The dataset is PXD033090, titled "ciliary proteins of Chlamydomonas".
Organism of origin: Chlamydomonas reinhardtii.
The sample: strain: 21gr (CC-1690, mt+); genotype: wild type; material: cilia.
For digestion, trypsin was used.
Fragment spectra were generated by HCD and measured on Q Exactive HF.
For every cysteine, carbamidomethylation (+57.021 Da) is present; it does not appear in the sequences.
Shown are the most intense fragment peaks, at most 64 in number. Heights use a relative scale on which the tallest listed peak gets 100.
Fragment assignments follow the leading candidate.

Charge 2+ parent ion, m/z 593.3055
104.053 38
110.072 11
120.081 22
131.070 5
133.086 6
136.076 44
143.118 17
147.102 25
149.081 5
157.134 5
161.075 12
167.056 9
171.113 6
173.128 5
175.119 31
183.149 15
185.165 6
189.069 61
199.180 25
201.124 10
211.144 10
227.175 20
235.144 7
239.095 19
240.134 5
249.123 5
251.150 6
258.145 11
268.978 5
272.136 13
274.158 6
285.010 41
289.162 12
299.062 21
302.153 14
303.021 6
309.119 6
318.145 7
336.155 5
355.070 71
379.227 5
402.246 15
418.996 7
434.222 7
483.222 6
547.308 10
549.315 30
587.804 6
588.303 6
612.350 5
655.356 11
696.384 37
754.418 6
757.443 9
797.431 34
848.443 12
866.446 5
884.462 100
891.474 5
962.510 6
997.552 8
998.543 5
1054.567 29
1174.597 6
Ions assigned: 175.119 [y(1) +R], 289.162 [y(2) +N], 402.246 [y(3) +I], 549.315 [y(4) +F], 696.384 [y(5) +F], 797.431 [y(6) +T], 884.462 [y(7) +S], 997.552 [y(8) +I], 1054.567 [y(9) +G], 189.069 [b(2) +MG], 302.153 [b(3) +I], 272.136 [y(2)-NH3], 866.446 [y(7)-H2O], 434.222 [y(7)-NH3^2+], 161.075 [a(2)], 274.158 [a(3)], 143.118 [int GI-CO], 171.113 [int GI], 173.128 [int IS-CO], 201.124 [int IS], 240.134 [int GIS-H2O], 249.123 [int TF], 258.145 [int GIS], 318.145 [int STF-H2O], 336.155 [int STF], 483.222 [int STFF], 104.053 [imm(M)], 120.081 [imm(F)]
Best match: MGISTFFINR
Certainty: 0.90
Precursor error: -4.0 ppm
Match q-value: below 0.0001
Protein's organism: Chlamydomonas reinhardtii
Order not fixed by the main ion series: none